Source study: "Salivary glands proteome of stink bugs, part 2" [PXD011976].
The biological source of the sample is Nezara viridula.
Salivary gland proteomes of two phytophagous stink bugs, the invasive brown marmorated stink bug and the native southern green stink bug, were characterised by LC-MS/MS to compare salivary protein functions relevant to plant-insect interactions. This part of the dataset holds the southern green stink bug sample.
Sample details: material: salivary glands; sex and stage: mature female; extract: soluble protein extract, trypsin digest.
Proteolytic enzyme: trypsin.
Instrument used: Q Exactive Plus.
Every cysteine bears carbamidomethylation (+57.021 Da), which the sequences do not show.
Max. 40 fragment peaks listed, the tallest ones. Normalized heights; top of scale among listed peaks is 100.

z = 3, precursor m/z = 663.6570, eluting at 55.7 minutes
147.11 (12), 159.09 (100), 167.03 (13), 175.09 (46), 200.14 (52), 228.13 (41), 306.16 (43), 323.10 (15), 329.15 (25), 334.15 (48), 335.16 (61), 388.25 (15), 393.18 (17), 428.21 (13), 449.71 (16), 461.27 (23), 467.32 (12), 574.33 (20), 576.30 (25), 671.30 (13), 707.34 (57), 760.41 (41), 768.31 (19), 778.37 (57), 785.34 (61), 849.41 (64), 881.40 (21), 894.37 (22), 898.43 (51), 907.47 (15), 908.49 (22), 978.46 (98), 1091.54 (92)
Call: NLEAENNIIEAAMDSLNK
Reliability: almost certain
Lower-ranked matches: n/a
PTMs: none
Calculated mass: 1987.9521 Da
Precursor error: -1.5 ppm
Protein match: TRUD domain-containing protein (NEZAVI_LOCUS1116, A0A9P0E4P8)
Species: Nezara viridula
Neutral mass: 1987.949 Da
Residues whose order the peaks leave open: N1-L2, E3-A4, E5-N6, S15-N17
Annotated peaks: y9 = 978.46; y10 = 1091.54; y8 = 849.41; b7 = 785.34; y7 = 778.37; y6 = 707.34; a2 = 200.14; b8 = 898.43; b2 = 228.13; y5 = 576.30; y4 = 461.27; b8-NH3 = 881.40; b7-NH3 = 768.31; b4 = 428.21; b6 = 671.30; y1 = 147.11